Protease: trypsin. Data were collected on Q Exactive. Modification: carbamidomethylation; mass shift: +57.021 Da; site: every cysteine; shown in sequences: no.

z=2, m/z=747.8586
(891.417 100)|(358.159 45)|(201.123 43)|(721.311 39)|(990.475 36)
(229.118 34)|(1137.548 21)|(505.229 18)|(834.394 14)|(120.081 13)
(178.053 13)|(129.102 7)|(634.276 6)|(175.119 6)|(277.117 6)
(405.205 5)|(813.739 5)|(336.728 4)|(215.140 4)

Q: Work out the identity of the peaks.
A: y(8) (891.417) | b(3) (358.159) | a(2) (201.123) | y(6) (721.311) | y(9) (990.475) | b(2) (229.118) | y(10) (1137.548) | b(4) (505.229) | y(7) (834.394) | F immonium (120.081) | y(5) (634.276) | y(1) (175.119) | internal EF (277.117) | y(3) (405.205)

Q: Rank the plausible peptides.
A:
  DLEFVGLSNDETR | 99%

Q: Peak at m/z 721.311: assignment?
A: m/z 721.311 corresponds to y(6), i.e. the last 6 residues (SNDETR), charge 1+.

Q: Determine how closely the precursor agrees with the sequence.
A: Calculated m/z: 747.8572; error: +1.9 ppm.

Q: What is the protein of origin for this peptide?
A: Nucleotide-diphosphate-sugar epimerase/NmrA family protein (RAM_10215, A0A9R0NTT0), residues 203 to 215.

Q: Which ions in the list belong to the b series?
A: b2, b3 and b4.